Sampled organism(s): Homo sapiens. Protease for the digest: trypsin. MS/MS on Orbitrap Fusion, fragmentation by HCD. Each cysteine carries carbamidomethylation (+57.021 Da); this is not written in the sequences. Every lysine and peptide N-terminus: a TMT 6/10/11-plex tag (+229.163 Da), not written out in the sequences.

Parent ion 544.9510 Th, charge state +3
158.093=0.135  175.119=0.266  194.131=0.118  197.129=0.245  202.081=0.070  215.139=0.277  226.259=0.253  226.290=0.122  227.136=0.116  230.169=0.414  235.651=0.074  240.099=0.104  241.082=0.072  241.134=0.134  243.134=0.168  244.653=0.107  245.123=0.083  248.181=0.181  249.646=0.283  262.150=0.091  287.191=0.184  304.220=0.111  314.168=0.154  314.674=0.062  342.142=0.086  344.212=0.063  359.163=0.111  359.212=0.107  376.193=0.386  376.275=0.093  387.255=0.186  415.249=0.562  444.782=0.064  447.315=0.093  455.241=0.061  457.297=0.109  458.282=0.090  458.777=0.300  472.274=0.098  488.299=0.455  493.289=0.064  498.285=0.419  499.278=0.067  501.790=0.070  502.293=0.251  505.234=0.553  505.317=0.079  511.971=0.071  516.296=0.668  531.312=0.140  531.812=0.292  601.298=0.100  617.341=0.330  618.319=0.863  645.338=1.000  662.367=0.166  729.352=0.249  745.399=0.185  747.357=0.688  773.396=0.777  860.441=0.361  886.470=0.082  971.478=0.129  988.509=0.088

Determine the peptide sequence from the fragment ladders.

The neutral mass is 1631.831 Da for the 3+ precursor at m/z 544.9510.

y ladder (C-terminus first), start = water + proton (19.018):
y1 175.119: +156.101 = R
y2 262.150: +87.031 = S
y3 376.193: +114.043 = N
y4 505.234: +129.041 = E
y5 618.319: +113.085 = L/I
y6 747.357: +129.038 = E
y7 860.441: +113.084 = L/I
y8 988.509: +128.068 = Q
From the last y ion to the whole peptide (MH+): 644.33 = a gap that this step does not resolve

b fragments, read from the N-terminus, starting with one proton (1.007):
b1 287.191: +286.184 = G with the terminal +229.16
b2 415.249: +128.058 = Q
b3 516.296: +101.047 = T
b4 645.338: +129.042 = E
b5 773.396: +128.058 = Q

The peptide GQTEQLELENSR is the match, with a theoretical mass of 1631.832 Da. Telling L from I takes more than these masses.

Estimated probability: 0.99
Annotated peaks:
  158.093 y1-NH3
  175.119 y1
  202.081 internal NS
  215.139 internal LE-CO
  230.169 whole tag
  243.134 internal LE
  245.123 y2-NH3
  262.150 y2
  287.191 b1
  359.163 y3-NH3
  376.193 y3
  387.255 a2
  415.249 b2
  488.299 a3
  498.285 b3-H2O
  505.234 y4
  516.296 b3
  601.298 y5-NH3
  617.341 a4
  618.319 y5
  645.338 b4
  729.352 y6-H2O
  745.399 a5
  747.357 y6
  773.396 b5
  860.441 y7
  971.478 y8-NH3
  988.509 y8